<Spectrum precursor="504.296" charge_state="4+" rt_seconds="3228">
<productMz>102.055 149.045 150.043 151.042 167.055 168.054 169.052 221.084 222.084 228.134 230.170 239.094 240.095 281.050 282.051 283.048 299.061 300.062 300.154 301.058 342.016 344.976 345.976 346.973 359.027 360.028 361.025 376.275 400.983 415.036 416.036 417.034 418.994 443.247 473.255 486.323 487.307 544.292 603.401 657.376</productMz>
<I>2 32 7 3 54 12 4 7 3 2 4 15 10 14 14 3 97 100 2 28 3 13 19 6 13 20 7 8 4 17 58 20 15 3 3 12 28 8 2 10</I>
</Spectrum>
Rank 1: (+229.16)-QDALVEAVINEVQK(+229.16)
Reliability: 0.90
Other possibilities: none
Molecular formula: C83[13C]8H154N20[15N]2O28
Monoisotopic mass: 2013.1512 Da
Explained intensity: 11%
Bond coverage: 5 of 13
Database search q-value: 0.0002
Protein match: HyaD/HybD family hydrogenase maturation endopeptidase (hybD, A0A6P1ZK69)
Position in protein: 146-159
Peak assignments: 376.275 is y1, 603.401 is y3, 473.255 is b2, 544.292 is b3, 657.376 is b4, 486.323 is y2-H2O, 487.307 is y2-NH3, 102.055 is immonium E, 230.170 is intact tag

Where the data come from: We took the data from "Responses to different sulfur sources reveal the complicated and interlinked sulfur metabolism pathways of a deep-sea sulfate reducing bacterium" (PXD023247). Organism: Oceanidesulfovibrio marinus. Recorded for this sample: run type: fraction series; strain: CS1; material: cells. Enzyme: trypsin. Instrument = Q Exactive Plus; fragmentation = HCD.